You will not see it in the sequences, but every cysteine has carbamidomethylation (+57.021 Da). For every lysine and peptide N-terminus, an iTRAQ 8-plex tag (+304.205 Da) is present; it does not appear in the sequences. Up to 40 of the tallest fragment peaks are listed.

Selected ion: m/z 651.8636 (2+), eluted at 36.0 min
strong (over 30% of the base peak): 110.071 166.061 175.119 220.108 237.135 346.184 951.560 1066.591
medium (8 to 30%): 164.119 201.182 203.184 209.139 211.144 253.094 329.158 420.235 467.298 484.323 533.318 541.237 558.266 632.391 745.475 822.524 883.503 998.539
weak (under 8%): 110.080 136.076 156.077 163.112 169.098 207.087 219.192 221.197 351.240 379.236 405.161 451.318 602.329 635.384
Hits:
  DLVLPDGNR (99%)
PTMs: only the fixed ones
Molecular formula: C49[13C]7H95N16[15N]O18
Monoisotopic mass: 1301.7246 Da
Precursor mass error: -9.2 ppm
Matched intensity: 24%
Organism: Capra hircus
Precursor neutral mass: 1301.713 Da
Residues the ladder does not order: P5-D6, G7-N8
Labelled peaks: y1 (175.119); y3-NH3 (329.158); y3 (346.184); b1 (420.235); b2 (533.318); y5-NH3 (541.237); y5 (558.266); b3 (632.391); b4 (745.475); y8 (883.503)

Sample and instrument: The sample under study is from Capra hircus. Sample conditions: strain: Anhui white goat; material: ovary; itraq mix: prepubertal and pubertal ovaries. Protein cleavage by trypsin. Data were collected on Q Exactive HF.